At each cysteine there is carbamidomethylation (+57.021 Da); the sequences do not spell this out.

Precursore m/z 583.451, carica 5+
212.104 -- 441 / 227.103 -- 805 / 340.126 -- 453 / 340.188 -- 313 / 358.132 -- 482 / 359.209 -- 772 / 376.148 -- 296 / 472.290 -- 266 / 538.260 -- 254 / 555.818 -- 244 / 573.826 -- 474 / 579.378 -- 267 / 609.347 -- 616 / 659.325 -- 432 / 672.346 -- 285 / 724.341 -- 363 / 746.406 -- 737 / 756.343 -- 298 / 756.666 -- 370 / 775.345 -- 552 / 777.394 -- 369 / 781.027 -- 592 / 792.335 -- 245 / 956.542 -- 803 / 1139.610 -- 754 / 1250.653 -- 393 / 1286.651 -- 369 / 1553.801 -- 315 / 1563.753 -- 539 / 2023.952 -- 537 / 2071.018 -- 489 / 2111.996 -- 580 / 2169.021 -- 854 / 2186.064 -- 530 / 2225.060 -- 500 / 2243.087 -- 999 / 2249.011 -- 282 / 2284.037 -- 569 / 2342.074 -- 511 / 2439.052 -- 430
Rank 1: SGSGSVGN[Deamidated]GS[Phospho]S[Phospho]RYSPSQNSPIHHIPSR
Reliability: moderate, 75%
Other candidates: SGSGSVGNGSSRYS[Phospho]PSQNS[Phospho]PIHHIPSR via the M+1 peak - very low, 5%; something unlisted - very low, 20%
Measured neutral mass: 2912.219 Da
Interpreted peaks (first sequence): 358.13 b_5-H2O, 359.21 y_3, 376.15 b_5, 472.29 y_4, 609.35 y_5, 746.41 y_6, 756.34 y_19+++, 956.54 y_8, 1139.61 y_10-H2O, 2112.00 y_18-H3PO4, 2169.02 y_19-H3PO4, 2284.04 y_20-H3PO4, 2439.05 y_21

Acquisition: The biological material was derived from Homo sapiens. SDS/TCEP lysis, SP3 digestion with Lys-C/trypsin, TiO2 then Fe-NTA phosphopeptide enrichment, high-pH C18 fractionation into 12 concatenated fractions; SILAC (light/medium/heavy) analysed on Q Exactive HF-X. Protein cleavage by trypsin. The measurements were made on Q Exactive HF-X. Where isotope peaks gave a fragment's charge, it was converted to its singly charged m/z.